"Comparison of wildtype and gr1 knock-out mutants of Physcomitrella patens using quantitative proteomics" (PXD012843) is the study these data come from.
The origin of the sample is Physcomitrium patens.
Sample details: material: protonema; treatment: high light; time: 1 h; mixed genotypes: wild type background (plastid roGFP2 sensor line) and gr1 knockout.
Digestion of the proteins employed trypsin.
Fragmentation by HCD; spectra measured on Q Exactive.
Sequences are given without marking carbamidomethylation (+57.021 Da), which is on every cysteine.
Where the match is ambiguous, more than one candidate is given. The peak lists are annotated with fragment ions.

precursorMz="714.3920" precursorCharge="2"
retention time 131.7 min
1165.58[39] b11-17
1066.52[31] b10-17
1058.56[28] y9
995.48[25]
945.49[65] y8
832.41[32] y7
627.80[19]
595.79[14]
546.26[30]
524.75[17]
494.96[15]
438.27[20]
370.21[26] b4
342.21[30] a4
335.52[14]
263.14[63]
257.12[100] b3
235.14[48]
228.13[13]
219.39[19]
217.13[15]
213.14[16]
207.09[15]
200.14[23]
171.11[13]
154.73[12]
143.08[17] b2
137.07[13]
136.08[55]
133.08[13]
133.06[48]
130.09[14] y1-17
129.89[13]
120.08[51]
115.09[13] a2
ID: AANLLLDENEVVK
How sure: 90%
Chemical formula: C62H106N16O22; Calculated monoisotopic mass: 1426.7668 Da; Mass error: +1.9 ppm; Explained intensity: 40%; Backbone bonds with an ion: 5 of 12; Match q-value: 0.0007; Observed mass: 1426.769 Da; Order not shown by the fragments: D7-K13